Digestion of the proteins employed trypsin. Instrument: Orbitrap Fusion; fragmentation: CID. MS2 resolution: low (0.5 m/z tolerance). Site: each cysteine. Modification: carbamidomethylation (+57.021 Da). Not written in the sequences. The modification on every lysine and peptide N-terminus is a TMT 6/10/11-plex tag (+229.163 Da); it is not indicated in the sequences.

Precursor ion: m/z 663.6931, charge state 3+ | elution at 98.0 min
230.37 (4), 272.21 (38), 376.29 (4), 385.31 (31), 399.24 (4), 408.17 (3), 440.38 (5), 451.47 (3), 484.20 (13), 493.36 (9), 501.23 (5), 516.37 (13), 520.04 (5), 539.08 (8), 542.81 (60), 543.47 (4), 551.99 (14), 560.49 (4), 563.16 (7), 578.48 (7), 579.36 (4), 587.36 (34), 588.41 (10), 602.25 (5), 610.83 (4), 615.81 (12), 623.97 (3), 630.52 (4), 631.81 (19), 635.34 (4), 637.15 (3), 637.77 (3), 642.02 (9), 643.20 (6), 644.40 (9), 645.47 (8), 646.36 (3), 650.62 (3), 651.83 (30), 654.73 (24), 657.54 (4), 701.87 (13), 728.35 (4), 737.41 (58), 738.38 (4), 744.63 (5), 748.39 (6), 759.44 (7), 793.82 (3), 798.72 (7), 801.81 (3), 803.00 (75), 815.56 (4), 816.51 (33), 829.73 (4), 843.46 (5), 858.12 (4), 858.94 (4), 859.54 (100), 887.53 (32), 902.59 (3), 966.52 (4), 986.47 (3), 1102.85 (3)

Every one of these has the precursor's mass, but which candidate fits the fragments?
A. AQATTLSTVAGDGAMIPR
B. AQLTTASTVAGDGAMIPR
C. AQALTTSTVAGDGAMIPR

B; AQLTTASTVAGDGAMIPR.

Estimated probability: 99%
Ion assignments: y2 272.21, y3 385.31, y4 516.37, b9-H2O++ 542.81, b9++ 551.99, y5 587.36, y5 M+1 588.41, b11++ 615.81, y6 644.40, b13++ 701.87, b14++ 737.41, b5 744.63, y7 759.44, b15++ 803.00, b6 815.56, y8 816.51, b16++ 859.54, y9 887.53, b7 902.59, y10 986.47